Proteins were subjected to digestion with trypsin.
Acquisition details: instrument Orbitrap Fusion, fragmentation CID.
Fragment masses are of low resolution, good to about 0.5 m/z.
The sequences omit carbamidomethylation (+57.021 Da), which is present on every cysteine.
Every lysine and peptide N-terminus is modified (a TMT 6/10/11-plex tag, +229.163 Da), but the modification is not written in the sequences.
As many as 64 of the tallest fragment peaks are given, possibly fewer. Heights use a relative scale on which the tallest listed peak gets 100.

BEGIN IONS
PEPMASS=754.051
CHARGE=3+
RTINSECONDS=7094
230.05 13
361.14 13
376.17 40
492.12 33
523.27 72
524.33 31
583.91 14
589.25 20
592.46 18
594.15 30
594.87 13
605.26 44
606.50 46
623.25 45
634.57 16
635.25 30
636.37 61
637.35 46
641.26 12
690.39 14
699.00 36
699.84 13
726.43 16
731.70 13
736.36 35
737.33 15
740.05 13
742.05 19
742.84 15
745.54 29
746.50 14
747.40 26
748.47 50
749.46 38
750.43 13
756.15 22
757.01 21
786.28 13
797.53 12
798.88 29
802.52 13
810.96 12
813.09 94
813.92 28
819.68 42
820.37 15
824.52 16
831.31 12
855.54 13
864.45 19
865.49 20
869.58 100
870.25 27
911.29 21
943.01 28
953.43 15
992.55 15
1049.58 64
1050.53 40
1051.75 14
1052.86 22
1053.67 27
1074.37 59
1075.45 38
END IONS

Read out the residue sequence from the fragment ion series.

Precursor (3+) at m/z 754.051: neutral mass 2259.131 Da.

The y series is read from the C-terminus and starts from water plus a proton (19.018):
y1 376.17: +357.15 = K(+229.16)
y2 523.27: +147.10 = F
y3 636.37: +113.10 = L/I
y4 749.46: +113.09 = L/I
y5 864.45: +114.99 = D
y6 992.55: +128.10 = Q
y7 1049.58: +57.03 = G
From the final y ion to the whole peptide (MH+): 1210.56 = residues left unassigned

The b series is read from the N-terminus and starts from a proton (1.007):
b1 361.14: +360.13 = M with the terminal +229.16
b3 623.25: +262.11 = possibly D + F, or D + M(+15.99), or M + M, or V + Y (order not shown)
b(n) 911.29: +288.04 = possibly C(+57.02) + Q (order not shown)
b(n) 1074.37: +163.08 = Y

b 1074.37 plus y 1049.58 differs from the neutral mass plus two protons by 137.20 = H

The steps fix M<262.11><288.04>YHGQDLLFK, where a mass stands for residues that they leave open. L is written for L/I.

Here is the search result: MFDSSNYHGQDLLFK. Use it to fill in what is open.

FD accounts for the 262.11 gap (calc. 262.095).
SSN accounts for the 288.04 gap (calc. 288.107).
Total: 2259.140 Da calculated, 2259.131 Da from the precursor.

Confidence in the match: 0.99
Identified fragments: b1 at 361.14; y1 at 376.17; y2 at 523.27; y2 13C at 524.33; y8(2+) at 594.15; b3-18 at 605.26; b8(2+) at 606.50; b3 at 623.25; b9(2+) at 635.25; y3 at 636.37; b10(2+) at 699.00; y4 at 749.46; y4 13C at 750.43; b11(2+) at 756.15; b12(2+) at 813.09; y12(2+) at 819.68; y5 at 864.45; b13(2+) at 869.58; b6 at 911.29; b14(2+) at 943.01; y6 at 992.55; y7 at 1049.58; y7 13C at 1050.53; b7 at 1074.37; b7 13C at 1075.45